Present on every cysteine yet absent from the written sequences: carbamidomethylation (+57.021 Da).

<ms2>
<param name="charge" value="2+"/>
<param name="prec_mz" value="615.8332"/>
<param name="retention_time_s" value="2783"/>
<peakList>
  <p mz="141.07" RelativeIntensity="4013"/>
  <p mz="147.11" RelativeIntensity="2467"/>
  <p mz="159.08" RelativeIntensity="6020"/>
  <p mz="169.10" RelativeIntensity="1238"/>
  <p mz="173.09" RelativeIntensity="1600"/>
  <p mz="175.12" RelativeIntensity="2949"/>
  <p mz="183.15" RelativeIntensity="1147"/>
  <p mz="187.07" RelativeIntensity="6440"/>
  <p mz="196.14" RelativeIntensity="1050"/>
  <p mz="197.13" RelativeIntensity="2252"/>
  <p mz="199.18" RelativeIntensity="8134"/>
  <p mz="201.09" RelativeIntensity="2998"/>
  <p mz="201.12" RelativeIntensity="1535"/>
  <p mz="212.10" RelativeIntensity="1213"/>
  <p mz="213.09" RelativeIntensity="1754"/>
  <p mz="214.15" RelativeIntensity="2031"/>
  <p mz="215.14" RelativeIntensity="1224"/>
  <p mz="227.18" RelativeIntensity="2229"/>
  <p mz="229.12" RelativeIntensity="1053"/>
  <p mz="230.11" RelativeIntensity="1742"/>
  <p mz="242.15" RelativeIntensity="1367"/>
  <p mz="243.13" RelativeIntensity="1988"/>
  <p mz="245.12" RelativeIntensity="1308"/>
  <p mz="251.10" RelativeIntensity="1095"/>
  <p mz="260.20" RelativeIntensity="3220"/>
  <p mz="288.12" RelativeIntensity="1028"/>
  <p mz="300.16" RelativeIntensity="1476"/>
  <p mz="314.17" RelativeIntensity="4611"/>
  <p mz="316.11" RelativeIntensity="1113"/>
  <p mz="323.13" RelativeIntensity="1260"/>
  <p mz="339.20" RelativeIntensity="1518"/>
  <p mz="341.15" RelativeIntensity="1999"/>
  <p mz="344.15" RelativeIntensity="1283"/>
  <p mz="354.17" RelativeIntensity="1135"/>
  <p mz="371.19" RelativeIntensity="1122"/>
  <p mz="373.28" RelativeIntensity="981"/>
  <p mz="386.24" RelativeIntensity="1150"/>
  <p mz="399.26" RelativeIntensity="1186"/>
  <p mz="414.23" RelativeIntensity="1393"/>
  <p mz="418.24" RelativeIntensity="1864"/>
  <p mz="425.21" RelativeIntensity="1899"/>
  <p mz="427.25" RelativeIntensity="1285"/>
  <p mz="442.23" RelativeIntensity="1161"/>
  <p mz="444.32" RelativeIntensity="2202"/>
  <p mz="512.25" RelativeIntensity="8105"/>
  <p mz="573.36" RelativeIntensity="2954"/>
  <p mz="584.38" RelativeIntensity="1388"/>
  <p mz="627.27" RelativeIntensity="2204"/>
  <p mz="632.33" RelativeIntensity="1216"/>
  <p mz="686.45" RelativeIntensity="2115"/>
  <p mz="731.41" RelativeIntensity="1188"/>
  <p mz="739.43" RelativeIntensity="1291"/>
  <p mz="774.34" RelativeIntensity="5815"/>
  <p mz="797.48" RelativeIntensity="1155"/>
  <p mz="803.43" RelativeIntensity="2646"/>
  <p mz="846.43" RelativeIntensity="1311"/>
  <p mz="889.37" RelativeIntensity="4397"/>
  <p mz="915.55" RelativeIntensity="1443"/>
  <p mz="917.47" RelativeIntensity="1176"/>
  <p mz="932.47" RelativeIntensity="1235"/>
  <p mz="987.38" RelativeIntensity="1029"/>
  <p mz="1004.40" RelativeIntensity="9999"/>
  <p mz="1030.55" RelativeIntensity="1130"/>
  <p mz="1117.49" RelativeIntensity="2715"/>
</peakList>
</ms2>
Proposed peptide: GEETQLEAIIK
Confidence in the match: 0.99
Modifications: none | Chemical formula: C53H91N13O20 | Monoisotopic mass: 1229.6503 Da | Intensity explained: 27% | Backbone bonds with an ion: 8 of 10 | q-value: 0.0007 | Species: Madurella mycetomatis | Neutral mass: 1229.652 Da
Labelled peaks: 147.11: y1; 260.20: y2; 373.28: y3; 444.32: y4; 573.36: y5; 686.45: y6; 915.55: y8; 187.07: b2; 316.11: b3; 797.48: y7-17; 159.08: a2; 288.12: a3; 314.17: internal LEA; 371.19: internal QLE; 427.25: internal LEAI; 442.23: internal QLEA
Further peaks fit a co-eluting peptide: LLDDFDSYSR, 2+, precursor 615.79. Ions: 175.12: y1; 227.18: b2; 512.25: y4; 627.27: y5; 889.37: y7; 1004.40: y8; 1117.49: y9

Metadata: In terms of species, the sample is from Madurella mycetomatis. Sample conditions: strain: MM55; material: mycelia; treatment: iron limitation; time: 7 days; medium: iron-deplete yeast nitrogen base with glucose and glutamine, pH 6.5; extract: SDS lysate, FASP tryptic digest. The protein sample was treated with trypsin for digestion. Acquisition: HCD on Q Exactive.